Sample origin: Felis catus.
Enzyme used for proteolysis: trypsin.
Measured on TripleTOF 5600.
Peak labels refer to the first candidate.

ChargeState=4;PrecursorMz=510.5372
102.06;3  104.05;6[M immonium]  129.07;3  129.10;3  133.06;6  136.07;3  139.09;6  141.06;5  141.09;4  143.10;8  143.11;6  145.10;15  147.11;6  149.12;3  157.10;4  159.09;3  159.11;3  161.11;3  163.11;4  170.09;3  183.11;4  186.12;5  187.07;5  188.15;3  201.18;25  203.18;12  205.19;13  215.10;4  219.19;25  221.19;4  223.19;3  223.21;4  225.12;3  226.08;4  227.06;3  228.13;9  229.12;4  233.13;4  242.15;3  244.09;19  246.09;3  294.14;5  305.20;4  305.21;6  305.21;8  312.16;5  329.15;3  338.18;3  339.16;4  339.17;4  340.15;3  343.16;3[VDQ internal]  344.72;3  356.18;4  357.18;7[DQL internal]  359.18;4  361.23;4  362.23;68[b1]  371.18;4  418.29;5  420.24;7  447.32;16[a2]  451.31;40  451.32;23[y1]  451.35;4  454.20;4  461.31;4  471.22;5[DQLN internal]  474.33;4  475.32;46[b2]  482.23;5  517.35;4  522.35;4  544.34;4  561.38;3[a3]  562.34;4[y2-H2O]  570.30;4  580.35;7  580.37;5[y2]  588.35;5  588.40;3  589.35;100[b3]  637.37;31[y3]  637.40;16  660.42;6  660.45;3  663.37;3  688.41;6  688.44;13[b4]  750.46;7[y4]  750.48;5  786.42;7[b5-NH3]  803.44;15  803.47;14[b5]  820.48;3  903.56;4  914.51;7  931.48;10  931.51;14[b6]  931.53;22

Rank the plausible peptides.
[+304.2054]-GLNVDQLNMLGEK[+304.2054]
Confidence: 0.99
Also possible: none